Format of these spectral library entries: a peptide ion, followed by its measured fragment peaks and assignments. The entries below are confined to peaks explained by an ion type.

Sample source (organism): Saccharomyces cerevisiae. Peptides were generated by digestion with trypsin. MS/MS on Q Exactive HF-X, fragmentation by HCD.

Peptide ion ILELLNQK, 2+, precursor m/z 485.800
84.081|22 imm(K-17)
86.097|100 imm(L/I)
129.102|28 y1-18
130.087|20 y1-17
147.113|41 y1
199.180|39 a2
227.175|17 b2
258.145|32 y2-17
389.213|12 y3
744.423|26 y6
857.504|12 y7
Conf.: secure

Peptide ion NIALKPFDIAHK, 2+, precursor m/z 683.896
110.072|46 imm(H)
120.081|15 imm(F)
129.102|80 y1-18
147.113|19 y1
200.140|89 a2
228.134|100 b2
284.172|30 y2
299.172|82 b3
827.441|88 y7
955.546|28 y8
Conf.: secure